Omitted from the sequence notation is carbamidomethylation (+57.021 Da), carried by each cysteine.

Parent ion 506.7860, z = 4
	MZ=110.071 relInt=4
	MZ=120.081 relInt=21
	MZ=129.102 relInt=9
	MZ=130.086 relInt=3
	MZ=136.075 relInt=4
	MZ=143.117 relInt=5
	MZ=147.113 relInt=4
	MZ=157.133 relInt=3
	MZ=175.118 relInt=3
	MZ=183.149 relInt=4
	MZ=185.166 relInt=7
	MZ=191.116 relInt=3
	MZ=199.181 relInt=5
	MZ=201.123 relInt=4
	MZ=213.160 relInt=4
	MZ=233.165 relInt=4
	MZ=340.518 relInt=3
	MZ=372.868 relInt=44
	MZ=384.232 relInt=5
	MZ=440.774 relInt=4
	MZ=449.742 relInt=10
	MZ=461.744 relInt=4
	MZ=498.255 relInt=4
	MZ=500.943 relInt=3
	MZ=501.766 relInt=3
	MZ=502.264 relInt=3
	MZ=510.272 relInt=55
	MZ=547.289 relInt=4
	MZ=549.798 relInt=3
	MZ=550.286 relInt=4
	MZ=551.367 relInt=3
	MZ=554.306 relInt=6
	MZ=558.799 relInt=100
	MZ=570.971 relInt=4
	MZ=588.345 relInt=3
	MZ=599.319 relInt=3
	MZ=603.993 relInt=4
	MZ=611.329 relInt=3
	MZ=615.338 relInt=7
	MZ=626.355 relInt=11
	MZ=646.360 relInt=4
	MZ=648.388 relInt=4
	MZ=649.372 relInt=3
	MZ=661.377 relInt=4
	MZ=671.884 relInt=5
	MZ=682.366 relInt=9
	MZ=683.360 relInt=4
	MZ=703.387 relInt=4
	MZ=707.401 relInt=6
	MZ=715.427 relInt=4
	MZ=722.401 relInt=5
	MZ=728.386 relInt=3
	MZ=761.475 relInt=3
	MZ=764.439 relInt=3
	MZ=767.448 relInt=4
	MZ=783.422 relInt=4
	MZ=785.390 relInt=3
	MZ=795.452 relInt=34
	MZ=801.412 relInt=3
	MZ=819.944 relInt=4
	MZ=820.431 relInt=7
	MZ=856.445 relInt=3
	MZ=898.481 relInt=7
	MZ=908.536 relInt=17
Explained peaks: H immonium = 110.07, F immonium = 120.08, Y immonium = 136.08, y1 = 175.12, y9+++ = 340.52, y10+++ = 372.87, y8++ = 461.74, y9++ = 510.27, y10-H2O++ = 549.80, y10-NH3++ = 550.29, y10++ = 558.80, y16+++ = 588.35, b6 = 611.33, y11++ = 615.34, y18+++ = 626.36, y12++ = 671.88, b7 = 682.37, y13++ = 707.40, b8 = 795.45, b9 = 908.54
Sequence: FGGVHLALLPPGNYSARVR (very high)
Calculated monoisotopic mass: 2023.1116 Da
Bonds covered: 9 of 18
Order taken from the database: V4-L6, G12-V18

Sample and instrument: Sample conditions: run type: standard. The data were collected using HCD fragmentation. Sample: chemically synthesised peptides.